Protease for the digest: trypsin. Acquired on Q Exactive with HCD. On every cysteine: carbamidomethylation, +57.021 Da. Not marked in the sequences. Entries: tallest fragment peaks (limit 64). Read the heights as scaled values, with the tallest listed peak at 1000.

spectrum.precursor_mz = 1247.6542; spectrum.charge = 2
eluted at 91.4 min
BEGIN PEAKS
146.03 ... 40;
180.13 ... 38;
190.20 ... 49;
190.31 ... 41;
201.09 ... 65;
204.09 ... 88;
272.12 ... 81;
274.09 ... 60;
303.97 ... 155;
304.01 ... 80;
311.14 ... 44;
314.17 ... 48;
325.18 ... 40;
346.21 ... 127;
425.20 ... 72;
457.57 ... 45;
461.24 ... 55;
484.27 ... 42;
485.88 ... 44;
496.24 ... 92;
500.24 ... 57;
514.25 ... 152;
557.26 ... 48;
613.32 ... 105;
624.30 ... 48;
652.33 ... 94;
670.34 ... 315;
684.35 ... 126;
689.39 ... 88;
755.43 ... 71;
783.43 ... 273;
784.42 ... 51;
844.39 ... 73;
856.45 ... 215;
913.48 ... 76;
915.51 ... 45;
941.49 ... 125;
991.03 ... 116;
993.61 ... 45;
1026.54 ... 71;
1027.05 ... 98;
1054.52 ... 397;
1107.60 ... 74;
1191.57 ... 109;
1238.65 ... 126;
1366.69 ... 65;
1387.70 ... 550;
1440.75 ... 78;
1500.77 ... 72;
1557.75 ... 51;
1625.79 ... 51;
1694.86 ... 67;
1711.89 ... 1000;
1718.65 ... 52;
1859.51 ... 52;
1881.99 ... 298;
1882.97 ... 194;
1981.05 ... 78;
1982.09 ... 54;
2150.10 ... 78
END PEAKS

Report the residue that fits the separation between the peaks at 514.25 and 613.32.
Delta = 99.07; match: valine (V) (residue mass 99.07).

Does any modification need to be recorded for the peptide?
No, there is none to report.

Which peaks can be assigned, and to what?
m/z 201.09: AE internal
m/z 272.12: AEA internal
m/z 314.17: b3
m/z 325.18: LPN internal
m/z 346.21: y3
m/z 425.20: b4-H2O
m/z 461.24: y4
m/z 496.24: b5-H2O
m/z 514.25: b5
m/z 613.32: b6
m/z 624.30: y5
m/z 652.33: b7-H2O
m/z 670.34: b7
m/z 755.43: a8
m/z 783.43: b8
m/z 844.39: y7
m/z 856.45: y15^2
m/z 941.49: y17^2
m/z 991.03: y18^2
m/z 1026.54: y19^2
m/z 1027.05: y19^2 M+1
m/z 1054.52: y9
m/z 1107.60: b11
m/z 1191.57: y10
m/z 1238.65: prec-H2O^2
m/z 1387.70: y12
m/z 1500.77: y13
m/z 1694.86: y15-NH3
m/z 1711.89: y15
m/z 1881.99: y17
m/z 1981.05: y18

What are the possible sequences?
- EIAEAVGLPNIPVHPIGYYDAQK - 0.99

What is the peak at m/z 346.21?
m/z 346.21 is due to y3, that is, the last 3 residues (AQK), charge 1+.

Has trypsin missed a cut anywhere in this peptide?
It has none.

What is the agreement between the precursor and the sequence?
Theoretical m/z = 1247.6525, thus error = +1.4 ppm.

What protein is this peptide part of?
glutamate carboxypeptidase II (FOLH1, F1MUP1), residues 286 to 308.